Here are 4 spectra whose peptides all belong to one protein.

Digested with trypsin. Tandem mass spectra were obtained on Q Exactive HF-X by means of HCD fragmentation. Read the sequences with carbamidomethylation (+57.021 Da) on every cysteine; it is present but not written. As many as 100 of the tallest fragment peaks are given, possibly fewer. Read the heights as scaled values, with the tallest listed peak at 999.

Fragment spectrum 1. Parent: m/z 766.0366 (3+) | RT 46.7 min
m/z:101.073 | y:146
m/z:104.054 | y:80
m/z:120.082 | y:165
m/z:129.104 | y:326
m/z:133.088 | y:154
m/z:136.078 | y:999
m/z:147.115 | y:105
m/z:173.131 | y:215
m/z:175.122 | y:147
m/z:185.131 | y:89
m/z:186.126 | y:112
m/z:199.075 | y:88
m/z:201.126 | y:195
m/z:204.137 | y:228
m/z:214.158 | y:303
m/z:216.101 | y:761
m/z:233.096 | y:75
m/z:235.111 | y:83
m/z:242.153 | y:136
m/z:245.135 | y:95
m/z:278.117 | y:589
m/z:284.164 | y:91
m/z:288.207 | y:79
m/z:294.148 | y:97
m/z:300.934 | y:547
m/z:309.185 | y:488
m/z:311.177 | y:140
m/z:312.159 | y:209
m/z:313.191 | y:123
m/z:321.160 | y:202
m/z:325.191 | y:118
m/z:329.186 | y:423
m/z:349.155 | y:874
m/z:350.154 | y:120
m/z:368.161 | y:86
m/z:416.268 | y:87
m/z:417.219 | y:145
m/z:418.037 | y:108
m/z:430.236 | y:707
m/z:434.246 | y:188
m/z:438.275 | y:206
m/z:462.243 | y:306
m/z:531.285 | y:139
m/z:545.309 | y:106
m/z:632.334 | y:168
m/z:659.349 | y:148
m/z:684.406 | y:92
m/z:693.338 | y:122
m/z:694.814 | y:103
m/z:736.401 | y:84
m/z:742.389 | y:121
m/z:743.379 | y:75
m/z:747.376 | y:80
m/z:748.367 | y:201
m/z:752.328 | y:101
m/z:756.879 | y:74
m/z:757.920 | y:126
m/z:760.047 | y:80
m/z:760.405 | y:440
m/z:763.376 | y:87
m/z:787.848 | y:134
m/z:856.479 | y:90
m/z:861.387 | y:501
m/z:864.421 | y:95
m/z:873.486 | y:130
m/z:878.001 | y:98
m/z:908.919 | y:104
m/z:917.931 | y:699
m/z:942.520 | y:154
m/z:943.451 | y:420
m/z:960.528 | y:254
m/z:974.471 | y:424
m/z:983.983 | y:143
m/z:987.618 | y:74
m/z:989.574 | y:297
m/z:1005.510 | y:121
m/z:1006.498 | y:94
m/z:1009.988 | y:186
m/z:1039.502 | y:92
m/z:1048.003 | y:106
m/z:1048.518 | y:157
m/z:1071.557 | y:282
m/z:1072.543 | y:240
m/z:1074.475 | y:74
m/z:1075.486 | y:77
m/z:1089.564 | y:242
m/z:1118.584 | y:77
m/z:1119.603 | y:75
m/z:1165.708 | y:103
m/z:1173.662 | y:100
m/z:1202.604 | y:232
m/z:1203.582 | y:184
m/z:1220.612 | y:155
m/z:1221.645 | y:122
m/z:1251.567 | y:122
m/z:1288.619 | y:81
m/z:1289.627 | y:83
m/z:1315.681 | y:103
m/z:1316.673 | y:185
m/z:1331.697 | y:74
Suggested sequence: GGYAIIFADHGNSETMTTPEGK (prob. 0.99)
Ions assigned: 147.115 (y1) | 204.137 (y2) | 430.236 (y4) | 531.285 (y5) | 632.334 (y6) | 763.376 (y7) | 864.421 (y8) | 1251.567 (y12) | 694.814 (y13 2+) | 752.328 (y14 2+) | 787.848 (y15 2+) | 861.387 (y16 2+) | 917.931 (y17 2+) | 974.471 (y18 2+) | 1009.988 (y19 2+) | 278.117 (b3) | 349.155 (b4) | 462.243 (b5) | 1075.486 (b21 2+) | 129.104 (y1-H2O) | 186.126 (y2-H2O) | 908.919 (y17-H2O 2+) | 321.160 (a4) | 434.246 (a5) | 104.054 (imm M) | 120.082 (imm F) | 136.078 (imm Y)

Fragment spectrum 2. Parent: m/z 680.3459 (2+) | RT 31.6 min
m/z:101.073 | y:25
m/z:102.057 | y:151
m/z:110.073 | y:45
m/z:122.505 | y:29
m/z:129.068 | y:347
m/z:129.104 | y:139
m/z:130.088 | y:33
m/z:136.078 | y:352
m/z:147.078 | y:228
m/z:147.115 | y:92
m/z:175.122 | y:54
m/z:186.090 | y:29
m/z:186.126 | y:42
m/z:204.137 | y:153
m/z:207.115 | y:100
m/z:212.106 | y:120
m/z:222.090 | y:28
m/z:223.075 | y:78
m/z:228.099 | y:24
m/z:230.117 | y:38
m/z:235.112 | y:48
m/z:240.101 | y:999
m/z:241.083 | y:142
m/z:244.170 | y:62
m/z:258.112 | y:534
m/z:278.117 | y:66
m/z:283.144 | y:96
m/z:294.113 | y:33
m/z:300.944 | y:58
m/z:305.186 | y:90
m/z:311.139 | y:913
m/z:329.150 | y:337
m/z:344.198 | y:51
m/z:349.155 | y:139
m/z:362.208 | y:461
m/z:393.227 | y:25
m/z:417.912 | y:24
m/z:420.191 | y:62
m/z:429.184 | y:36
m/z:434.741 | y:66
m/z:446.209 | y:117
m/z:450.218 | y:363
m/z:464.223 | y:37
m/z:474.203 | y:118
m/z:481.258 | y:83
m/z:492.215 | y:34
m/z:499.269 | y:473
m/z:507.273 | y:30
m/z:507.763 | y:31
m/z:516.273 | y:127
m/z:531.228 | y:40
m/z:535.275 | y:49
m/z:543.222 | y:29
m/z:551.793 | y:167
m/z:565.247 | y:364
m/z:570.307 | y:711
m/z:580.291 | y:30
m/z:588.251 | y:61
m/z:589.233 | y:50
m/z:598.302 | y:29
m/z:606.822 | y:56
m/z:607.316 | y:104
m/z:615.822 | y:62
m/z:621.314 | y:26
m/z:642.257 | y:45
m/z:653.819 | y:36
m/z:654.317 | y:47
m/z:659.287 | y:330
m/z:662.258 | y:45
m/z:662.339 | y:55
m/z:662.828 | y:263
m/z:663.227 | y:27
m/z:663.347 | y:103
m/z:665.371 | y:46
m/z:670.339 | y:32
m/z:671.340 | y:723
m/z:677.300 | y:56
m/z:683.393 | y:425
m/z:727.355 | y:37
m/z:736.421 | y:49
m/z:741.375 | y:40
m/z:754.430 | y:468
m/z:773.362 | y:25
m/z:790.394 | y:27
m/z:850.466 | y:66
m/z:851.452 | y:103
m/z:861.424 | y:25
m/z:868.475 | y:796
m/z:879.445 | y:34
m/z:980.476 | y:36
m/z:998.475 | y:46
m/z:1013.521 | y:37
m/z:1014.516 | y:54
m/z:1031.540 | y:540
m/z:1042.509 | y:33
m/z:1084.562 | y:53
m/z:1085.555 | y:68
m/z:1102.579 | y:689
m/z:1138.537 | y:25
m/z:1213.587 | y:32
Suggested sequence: EQAYNAIAHGTGK (prob. 0.99)
Ions assigned: 147.115 (y1) | 204.137 (y2) | 305.186 (y3) | 362.208 (y4) | 499.269 (y5) | 570.307 (y6) | 683.393 (y7) | 754.430 (y8) | 868.475 (y9) | 434.741 (y9 2+) | 1031.540 (y10) | 516.273 (y10 2+) | 1102.579 (y11) | 551.793 (y11 2+) | 615.822 (y12 2+) | 258.112 (b2) | 329.150 (b3) | 492.215 (b4) | 677.300 (b6) | 861.424 (b8) | 998.475 (b9) | 129.104 (y1-H2O) | 130.088 (y1-NH3) | 186.126 (y2-H2O) | 344.198 (y4-H2O) | 481.258 (y5-H2O) | 736.421 (y8-H2O) | 850.466 (y9-H2O) | 851.452 (y9-NH3) | 1013.521 (y10-H2O) | 1014.516 (y10-NH3) | 507.273 (y10-H2O 2+) | 507.763 (y10-NH3 2+) | 1084.562 (y11-H2O) | 1085.555 (y11-NH3) | 606.822 (y12-H2O 2+) | 240.101 (b2-H2O) | 241.083 (b2-NH3) | 311.139 (b3-H2O) | 474.203 (b4-H2O) | 588.251 (b5-H2O) | 589.233 (b5-NH3) | 659.287 (b6-H2O) | 773.362 (b7-NH3) | 980.476 (b9-H2O) | 1138.537 (b11-H2O) | 102.057 (a1) | 230.117 (a2) | 464.223 (a4) | 671.340 (precursor-H2O 2+) | 186.090 (internal NA) | 207.115 (internal AY-CO) | 235.112 (internal AY) | 278.117 (internal YN) | 349.155 (internal AYN) | 393.227 (internal AIAH) | 420.191 (internal AYNA) | 101.073 (imm Q) | 110.073 (imm H) | 136.078 (imm Y)

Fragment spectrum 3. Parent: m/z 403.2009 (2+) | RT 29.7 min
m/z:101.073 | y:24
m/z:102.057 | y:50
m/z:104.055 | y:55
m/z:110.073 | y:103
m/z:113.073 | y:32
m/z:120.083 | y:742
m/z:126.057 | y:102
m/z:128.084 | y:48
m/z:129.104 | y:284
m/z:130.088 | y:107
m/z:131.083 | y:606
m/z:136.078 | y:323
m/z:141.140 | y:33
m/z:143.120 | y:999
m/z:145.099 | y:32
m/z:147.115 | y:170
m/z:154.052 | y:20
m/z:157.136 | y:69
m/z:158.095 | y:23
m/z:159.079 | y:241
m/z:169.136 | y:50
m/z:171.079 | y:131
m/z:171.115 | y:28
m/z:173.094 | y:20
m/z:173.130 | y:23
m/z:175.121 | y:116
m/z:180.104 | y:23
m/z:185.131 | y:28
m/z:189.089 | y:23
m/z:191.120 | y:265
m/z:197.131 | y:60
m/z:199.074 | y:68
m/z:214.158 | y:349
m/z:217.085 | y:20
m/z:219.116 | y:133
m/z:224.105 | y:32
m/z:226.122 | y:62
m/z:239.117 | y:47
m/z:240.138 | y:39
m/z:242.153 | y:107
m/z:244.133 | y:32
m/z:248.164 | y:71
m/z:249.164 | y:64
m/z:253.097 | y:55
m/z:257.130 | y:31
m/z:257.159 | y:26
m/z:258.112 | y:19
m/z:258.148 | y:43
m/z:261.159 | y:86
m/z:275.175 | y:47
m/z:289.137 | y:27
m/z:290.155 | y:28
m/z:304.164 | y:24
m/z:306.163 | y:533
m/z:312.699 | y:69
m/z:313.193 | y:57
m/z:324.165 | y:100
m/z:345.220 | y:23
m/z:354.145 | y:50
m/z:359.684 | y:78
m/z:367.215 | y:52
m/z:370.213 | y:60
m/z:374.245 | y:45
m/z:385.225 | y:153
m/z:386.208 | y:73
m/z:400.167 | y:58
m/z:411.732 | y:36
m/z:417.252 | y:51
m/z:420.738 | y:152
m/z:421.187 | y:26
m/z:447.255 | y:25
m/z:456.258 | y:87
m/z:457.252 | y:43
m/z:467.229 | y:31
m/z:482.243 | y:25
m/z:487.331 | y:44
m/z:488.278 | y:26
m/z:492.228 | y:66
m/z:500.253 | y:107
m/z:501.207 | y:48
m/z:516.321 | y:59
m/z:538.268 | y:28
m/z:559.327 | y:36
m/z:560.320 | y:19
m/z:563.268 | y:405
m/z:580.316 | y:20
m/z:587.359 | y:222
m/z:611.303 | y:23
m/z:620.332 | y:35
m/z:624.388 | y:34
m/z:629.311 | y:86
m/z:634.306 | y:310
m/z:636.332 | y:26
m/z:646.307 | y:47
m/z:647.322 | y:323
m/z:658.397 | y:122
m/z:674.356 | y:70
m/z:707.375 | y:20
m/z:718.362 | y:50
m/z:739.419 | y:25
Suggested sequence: SAFDHTK (prob. 0.99)
Ions assigned: 147.115 (y1) | 248.164 (y2) | 385.225 (y3) | 500.253 (y4) | 647.322 (y5) | 324.165 (y5 2+) | 718.362 (y6) | 359.684 (y6 2+) | 159.079 (b2) | 129.104 (y1-H2O) | 130.088 (y1-NH3) | 367.215 (y3-H2O) | 482.243 (y4-H2O) | 629.311 (y5-H2O) | 131.083 (a2) | 354.145 (internal DHT) | 400.167 (internal FDH) | 110.073 (imm H) | 120.083 (imm F)

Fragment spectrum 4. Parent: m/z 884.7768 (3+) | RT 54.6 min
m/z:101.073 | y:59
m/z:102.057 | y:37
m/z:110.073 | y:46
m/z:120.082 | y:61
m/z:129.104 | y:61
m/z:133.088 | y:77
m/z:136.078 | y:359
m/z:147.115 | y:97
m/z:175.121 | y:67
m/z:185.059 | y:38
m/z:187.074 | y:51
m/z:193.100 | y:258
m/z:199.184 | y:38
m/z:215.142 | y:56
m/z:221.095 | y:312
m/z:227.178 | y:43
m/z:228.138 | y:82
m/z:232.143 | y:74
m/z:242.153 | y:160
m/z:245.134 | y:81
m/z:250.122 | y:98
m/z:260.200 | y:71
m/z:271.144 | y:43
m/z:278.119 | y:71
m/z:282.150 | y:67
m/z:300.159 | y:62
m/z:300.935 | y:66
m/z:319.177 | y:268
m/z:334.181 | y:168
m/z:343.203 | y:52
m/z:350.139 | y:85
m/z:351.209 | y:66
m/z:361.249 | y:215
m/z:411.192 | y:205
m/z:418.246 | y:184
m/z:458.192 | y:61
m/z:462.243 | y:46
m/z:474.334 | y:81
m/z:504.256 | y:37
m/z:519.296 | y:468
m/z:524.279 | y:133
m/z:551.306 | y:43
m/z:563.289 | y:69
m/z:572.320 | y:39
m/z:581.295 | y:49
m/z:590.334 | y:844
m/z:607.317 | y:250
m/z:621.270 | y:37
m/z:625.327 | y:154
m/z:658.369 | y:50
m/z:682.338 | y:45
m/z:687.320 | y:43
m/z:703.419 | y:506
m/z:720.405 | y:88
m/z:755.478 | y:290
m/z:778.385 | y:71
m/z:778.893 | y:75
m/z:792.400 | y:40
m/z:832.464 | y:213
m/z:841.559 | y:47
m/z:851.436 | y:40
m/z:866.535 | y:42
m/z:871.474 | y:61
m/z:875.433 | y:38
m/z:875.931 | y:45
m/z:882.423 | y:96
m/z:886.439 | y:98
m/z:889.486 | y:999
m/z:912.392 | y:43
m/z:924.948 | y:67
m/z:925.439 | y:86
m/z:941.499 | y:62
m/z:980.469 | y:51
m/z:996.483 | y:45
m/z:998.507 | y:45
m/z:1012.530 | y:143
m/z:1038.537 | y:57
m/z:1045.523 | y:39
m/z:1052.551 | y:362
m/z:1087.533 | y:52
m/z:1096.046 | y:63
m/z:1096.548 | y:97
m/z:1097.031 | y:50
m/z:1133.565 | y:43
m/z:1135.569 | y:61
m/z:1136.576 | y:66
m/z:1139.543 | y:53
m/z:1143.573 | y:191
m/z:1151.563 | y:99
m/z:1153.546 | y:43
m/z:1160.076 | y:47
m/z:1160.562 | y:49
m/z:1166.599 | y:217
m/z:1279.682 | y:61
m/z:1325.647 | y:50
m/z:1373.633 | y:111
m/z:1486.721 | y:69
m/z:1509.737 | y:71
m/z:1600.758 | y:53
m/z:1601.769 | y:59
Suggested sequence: GYIQTLQHAMN(deam)DLNYGEIATVSGR (prob. 0.95)
Ions assigned: 175.121 (y1) | 232.143 (y2) | 319.177 (y3) | 418.246 (y4) | 519.296 (y5) | 590.334 (y6) | 703.419 (y7) | 832.464 (y8) | 889.486 (y9) | 1052.551 (y10) | 1166.599 (y11) | 1279.682 (y12) | 1509.737 (y14) | 924.948 (y17 2+) | 1045.523 (y19 2+) | 1096.046 (y20 2+) | 1160.076 (y21 2+) | 221.095 (b2) | 334.181 (b3) | 462.243 (b4) | 563.289 (b5) | 941.499 (b8) | 1012.530 (b9) | 1143.573 (b10) | 1373.633 (b12) | 687.320 (b12 2+) | 1486.721 (b13) | 1600.758 (b14) | 882.423 (b15 2+) | 572.320 (y6-H2O) | 871.474 (y9-H2O) | 980.469 (y18-NH3 2+) | 1087.533 (y20-NH3 2+) | 1151.563 (y21-NH3 2+) | 658.369 (b6-H2O) | 193.100 (a2) | 187.074 (internal GE) | 215.142 (internal TL) | 228.138 (internal LN) | 242.153 (internal IQ) | 250.122 (internal NY-CO) | 278.119 (internal NY) | 282.150 (internal GEI-H2O) | 300.159 (internal GEI) | 343.203 (internal IQT) | 350.139 (internal YGE) | 458.192 (internal N(deam)DLN) | 101.073 (imm Q) | 102.057 (imm E) | 110.073 (imm H) | 136.078 (imm Y) | 1096.548 (y20 2+ iso1) | 1601.769 (b14 iso1)

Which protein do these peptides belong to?
2,3-bisphosphoglycerate-independent phosphoglycerate mutase (gpmI, A0A2R7ZYQ7, Carnobacterium divergens).

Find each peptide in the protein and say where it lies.
SAFDHTK (99-105), GYIQTLQHAMNDLNYGEIATVSGR (162-185), EQAYNAIAHGTGK (199-211), GGYAIIFADHGNSETMTTPEGK (434-455).

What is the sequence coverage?
A total of 66 of 509 residues (13%).